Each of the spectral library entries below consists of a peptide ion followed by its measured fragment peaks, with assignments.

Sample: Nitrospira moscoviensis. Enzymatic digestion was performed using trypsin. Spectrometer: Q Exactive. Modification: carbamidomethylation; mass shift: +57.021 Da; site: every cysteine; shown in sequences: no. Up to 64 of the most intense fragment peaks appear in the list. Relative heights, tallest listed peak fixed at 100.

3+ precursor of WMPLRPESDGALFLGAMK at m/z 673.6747
143.117	18	?
144.080	50	?
147.112	47	y1
149.070	93	?
158.095	8	?
159.091	78	W immonium
170.059	42	?
170.096	36	?
171.111	17	?
175.118	16	?
183.112	8	?
183.148	8	?
187.085	13	?
200.138	16	?
211.142	9	?
217.134	10	?
218.099	60	?
221.126	9	?
225.102	22	?
233.164	10	?
242.127	32	?
242.149	9	GAL internal
245.109	10	?
260.140	9	y2-H2O
261.158	11	?
273.104	18	?
278.152	48	y2
290.131	65	a2
300.154	8	?
301.098	15	?
318.125	7	b2
318.181	10	FLG internal
349.190	16	y3
367.244	16	PLR internal
406.210	45	y4
426.712	9	?
462.232	14	?
518.773	17	?
519.292	30	y5
592.311	10	?
592.807	11	?
617.312	11	?
619.320	11	?
666.359	22	y6
677.359	9	?
687.384	11	?
779.444	12	y7
795.392	24	?
851.449	100	y16^2
863.440	14	?
907.502	10	y9
916.971	9	y17^2
917.482	11	?
923.450	31	?
1008.547	11	?
1036.539	32	?
1155.612	9	?
1183.615	23	?
1268.703	8	?
1297.693	7	?
1335.657	9	y13
1353.712	11	?
1396.750	15	?
1424.740	15	?
Chance of being right: 99%

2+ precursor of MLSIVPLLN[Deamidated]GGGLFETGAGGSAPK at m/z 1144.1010
169.132	10	VP-CO internal
173.127	19	LS-CO internal
183.148	35	PL-CO internal
197.127	7	VP internal
200.105	5	?
201.122	35	LS internal
209.064	7	?
211.143	38	PL internal
217.136	31	a2
226.154	10	y2-H2O
231.115	20	?
235.515	6	?
235.539	6	?
244.092	5	?
244.164	40	y2
245.130	54	b2
275.290	6	?
282.179	12	SIV-H2O internal
296.196	18	LSI-H2O internal
300.190	31	SIV internal
304.169	5	a3
310.211	5	IVP internal
314.152	100	b3-H2O
314.207	12	LSI internal
315.200	12	y3
324.191	7	?
324.228	19	PLL internal
332.162	64	b3
338.148	6	?
385.275	6	?
386.207	7	?
399.241	19	?
400.179	7	?
413.220	31	?
413.274	12	LSIV internal
417.249	33	a4
427.235	66	b4-H2O
431.232	23	?
439.254	13	PLLN[Deamidated] internal
445.249	18	b4
459.258	9	y5
516.268	11	?
526.304	12	b5-H2O
587.318	7	y7
644.334	25	y8
745.376	26	y9
767.880	8	?
872.444	10	y19^2
874.422	16	y10
967.478	7	?
1021.491	23	y11
1154.640	7	?
1191.596	18	y13
1248.615	21	y14
1249.600	9	?
1287.629	8	y15-H2O
1305.639	56	y15
1402.664	8	y16-H2O
1420.663	53	y16
1483.736	8	?
1500.688	7	?
1533.753	19	y17
1726.882	10	?
1743.888	82	y19
Chance of being right: 99%

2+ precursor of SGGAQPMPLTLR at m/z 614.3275
86.097	36	L/I immonium
91.058	6	?
92.912	7	?
96.947	8	?
101.071	22	Q immonium
110.071	11	?
129.065	19	GA internal
129.102	25	?
130.086	7	?
136.075	11	?
145.060	11	b2
147.112	10	?
167.055	7	?
169.096	8	?
169.554	5	?
171.111	8	?
175.118	22	y1
191.507	6	?
202.081	49	b3
219.114	5	?
228.097	9	?
239.094	6	?
241.090	7	?
245.123	20	a4
273.118	28	b4
290.144	11	?
313.112	9	?
356.070	9	?
357.066	20	?
359.064	20	?
381.800	5	?
401.172	6	b5
469.263	13	y8-H2O^2
470.386	8	?
486.267	6	?
599.384	29	y5
664.476	6	?
686.371	9	?
827.330	6	?
827.476	100	y7
938.505	9	y8-NH3
Chance of being right: 99%